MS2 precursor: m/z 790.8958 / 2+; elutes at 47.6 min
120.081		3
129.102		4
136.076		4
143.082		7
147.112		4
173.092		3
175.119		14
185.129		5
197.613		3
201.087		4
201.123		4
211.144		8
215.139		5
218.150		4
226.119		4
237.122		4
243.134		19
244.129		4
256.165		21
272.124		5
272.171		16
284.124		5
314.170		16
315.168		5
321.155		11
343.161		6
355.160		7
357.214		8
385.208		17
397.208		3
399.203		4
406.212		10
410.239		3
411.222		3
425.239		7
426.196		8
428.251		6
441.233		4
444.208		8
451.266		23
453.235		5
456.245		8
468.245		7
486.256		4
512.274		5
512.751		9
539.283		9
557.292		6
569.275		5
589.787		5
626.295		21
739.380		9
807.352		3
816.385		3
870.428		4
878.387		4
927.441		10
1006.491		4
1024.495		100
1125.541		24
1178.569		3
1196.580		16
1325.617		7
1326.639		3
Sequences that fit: {"AALEATPGMIGYGMAK": "very high, 99%"}
Modified residues: none
Chemical formula: C69H113N17O21S2
Precursor error: +2.0 ppm
Explained intensity: 67%
Backbone bonds with an ion: 13 of 15
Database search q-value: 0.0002
Taxon: Psylliodes chrysocephalus
Neutral mass: 1579.777 Da
Residues the ladder does not order: G13-M14
Peak assignments: y1-H2O at 129.10, Imm-Y at 136.08, b2 at 143.08, y1 at 147.11, internal AT at 173.09, internal AL at 185.13, internal EA at 201.09, y2-NH3 at 201.12, internal LE-CO at 215.14, y2 at 218.15, internal LE at 243.13, b3 at 256.17, internal ALE at 314.17, a4 at 357.21, b4 at 385.21, internal PGMI at 399.20, y4 at 406.21, a5 at 428.25, b5 at 456.25, y10 2+ at 512.75, b6-H2O at 539.28, b6 at 557.29, y5 at 569.28, y12-H2O 2+ at 589.79, y6 at 626.30, y7 at 739.38, y8 at 870.43, y9 at 927.44, y10 at 1024.50, y11 at 1125.54, y12-H2O at 1178.57, y12 at 1196.58, y13 at 1325.62

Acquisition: Taxon: Psylliodes chrysocephalus. The sample: material: whole body, adult females (pool of 4). Proteins were subjected to digestion with trypsin. The instrument in this experiment was Q Exactive; ions were fragmented by HCD.